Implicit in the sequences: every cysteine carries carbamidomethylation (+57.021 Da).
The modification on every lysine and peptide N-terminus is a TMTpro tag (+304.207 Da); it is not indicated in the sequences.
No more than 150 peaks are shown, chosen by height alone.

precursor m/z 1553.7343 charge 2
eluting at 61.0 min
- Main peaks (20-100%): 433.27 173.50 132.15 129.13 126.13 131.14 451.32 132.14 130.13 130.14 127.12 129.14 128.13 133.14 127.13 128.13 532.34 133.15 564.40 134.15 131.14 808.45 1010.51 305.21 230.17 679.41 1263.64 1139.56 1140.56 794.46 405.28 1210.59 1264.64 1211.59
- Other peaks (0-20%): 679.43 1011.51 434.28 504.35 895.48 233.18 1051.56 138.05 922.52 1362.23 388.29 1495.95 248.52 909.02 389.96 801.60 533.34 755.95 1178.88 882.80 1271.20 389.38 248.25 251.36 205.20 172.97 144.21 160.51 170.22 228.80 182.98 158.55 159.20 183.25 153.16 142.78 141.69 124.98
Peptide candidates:
1. QVFESDEAPDGNSYPDEQDDLK (0.99)
Chemical formula: C121[13C]14H202N28[15N]4O51; Monoisotopic mass: 3105.4548 Da; Mass error: -0.2 ppm; Bond coverage: 15 of 21; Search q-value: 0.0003; Measured neutral mass: 3105.454 Da
Annotated peaks:
y(1)+	451.32
y(2)+	564.40
y(3)+	679.43
y(4)+	794.46
y(5)+	922.52
y(6)+	1051.56
y(8)+	1263.64
b(1)+	433.27
b(2)+	532.34
b(3)+	679.41
b(4)+	808.45
b(5)+	895.48
b(6)+	1010.51
b(7)+	1139.56
b(8)+	1210.59
a(1)+	405.28
a(2)+	504.35
tag ion	305.21
tag reporter	126.13
tag reporter	127.12
tag reporter	127.13
tag reporter	128.13
tag reporter	128.13
tag reporter	129.13
tag reporter	129.14
tag reporter	130.13
tag reporter	130.14
tag reporter	131.14
tag reporter	131.14
tag reporter	132.14
tag reporter	132.15
tag reporter	133.14
tag reporter	133.15
tag reporter	134.15
b(1)+ M+1	434.28
b(2)+ M+1	533.34
b(6)+ M+1	1011.51
b(7)+ M+1	1140.56
b(8)+ M+1	1211.59
y(8)+ M+1	1264.64

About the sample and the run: The material is from Rattus norvegicus. The sample: material: whole brain. Proteins were digested with trypsin. Peptides were fragmented with HCD and the spectra were recorded on Orbitrap Fusion.